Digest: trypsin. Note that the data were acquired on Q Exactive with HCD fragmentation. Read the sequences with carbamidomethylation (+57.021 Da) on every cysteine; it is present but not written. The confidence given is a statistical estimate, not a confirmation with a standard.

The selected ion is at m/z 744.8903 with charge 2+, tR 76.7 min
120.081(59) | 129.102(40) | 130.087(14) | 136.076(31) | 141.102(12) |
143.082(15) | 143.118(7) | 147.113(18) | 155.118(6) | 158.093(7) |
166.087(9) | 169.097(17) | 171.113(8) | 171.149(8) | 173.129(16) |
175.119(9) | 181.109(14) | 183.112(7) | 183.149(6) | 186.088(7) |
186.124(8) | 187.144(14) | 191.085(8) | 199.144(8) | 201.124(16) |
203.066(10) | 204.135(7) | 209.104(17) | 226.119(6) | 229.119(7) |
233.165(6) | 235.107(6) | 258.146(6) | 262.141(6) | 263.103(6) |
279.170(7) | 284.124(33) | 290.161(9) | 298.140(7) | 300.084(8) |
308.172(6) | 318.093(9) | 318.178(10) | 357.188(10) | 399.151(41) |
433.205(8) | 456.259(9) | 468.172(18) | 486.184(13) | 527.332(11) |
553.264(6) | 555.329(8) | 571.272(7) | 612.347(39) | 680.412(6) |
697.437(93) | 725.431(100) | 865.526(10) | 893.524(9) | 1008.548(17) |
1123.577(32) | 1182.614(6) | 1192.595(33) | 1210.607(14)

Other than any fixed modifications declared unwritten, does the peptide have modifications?
The answer is no.

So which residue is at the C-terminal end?
Residue: phenylalanine (F).

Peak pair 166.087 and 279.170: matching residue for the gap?
Taking the difference yields 113.083, in agreement with leucine or isoleucine (L/I), residue mass 113.084.

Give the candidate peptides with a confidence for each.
{"RAEVVGLPADDSLF": "99%"}

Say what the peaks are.
120.08 (imm. F), 166.09 (y1), 279.17 (y2), 284.12 (internal PAD), 300.08 (internal DDS-H2O), 318.09 (internal DDS), 357.19 (b3), 399.15 (internal PADD), 456.26 (b4), 486.18 (internal PADDS), 527.33 (a5), 555.33 (b5), 612.35 (b6), 697.44 (a7), 725.43 (b7), 865.53 (a9), 893.52 (b9), 1008.55 (b10), 1123.58 (b11), 1182.61 (a12), 1192.60 (b12-H2O), 1210.61 (b12)

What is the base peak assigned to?
That's b7 at m/z 725.431, in other words the first 7 residues (RAEVVGL), charge 1+.